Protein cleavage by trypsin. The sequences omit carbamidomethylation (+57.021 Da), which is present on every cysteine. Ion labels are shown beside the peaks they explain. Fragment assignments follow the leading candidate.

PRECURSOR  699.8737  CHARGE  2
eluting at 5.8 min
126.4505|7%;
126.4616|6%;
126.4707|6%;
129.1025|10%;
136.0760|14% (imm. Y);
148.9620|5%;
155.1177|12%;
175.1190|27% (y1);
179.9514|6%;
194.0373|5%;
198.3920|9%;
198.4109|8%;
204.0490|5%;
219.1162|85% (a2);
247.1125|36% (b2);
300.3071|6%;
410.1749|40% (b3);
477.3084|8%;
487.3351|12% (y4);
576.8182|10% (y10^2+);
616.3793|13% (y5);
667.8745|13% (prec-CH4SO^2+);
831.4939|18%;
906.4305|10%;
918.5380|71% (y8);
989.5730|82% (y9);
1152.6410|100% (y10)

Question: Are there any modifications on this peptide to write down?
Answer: Affirmative: oxidation on M1.

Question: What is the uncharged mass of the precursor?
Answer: Computed: 1397.733 Da. Method: (m/z − 1.00728) × 2.

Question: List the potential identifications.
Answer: M(ox)VYASSKEALKR
Estimated confidence: confident

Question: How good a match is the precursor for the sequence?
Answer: The deviation from the calculated m/z of 699.8741 is -0.6 ppm.

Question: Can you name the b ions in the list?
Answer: b2 and b3.

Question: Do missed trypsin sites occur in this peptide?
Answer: Total missed: 2 (after K7 and K11).